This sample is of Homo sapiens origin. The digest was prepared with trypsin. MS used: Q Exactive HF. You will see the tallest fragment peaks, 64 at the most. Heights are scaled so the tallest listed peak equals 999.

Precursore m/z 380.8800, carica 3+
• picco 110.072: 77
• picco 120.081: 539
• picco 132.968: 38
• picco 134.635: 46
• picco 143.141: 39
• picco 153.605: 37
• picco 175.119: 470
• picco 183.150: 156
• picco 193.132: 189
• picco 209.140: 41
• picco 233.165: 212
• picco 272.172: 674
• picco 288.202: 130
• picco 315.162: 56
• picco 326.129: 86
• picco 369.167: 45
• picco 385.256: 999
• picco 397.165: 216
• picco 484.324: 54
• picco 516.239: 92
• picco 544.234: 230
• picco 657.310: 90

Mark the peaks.
mz,ion
110.072,imm(H)
120.081,imm(F)
175.119,y1
193.132,y3^2+
288.202,y2
326.129,b3
385.256,y3
397.165,b4
484.324,y4
516.239,a5
544.234,b5

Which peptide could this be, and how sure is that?
GMHAFIVPIR [good]

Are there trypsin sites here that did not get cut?
Count: 0.

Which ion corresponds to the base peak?
It is y3 at m/z 385.256: the last 3 residues (PIR), charge 1+.

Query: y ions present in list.
y1, y2, y3 and y4.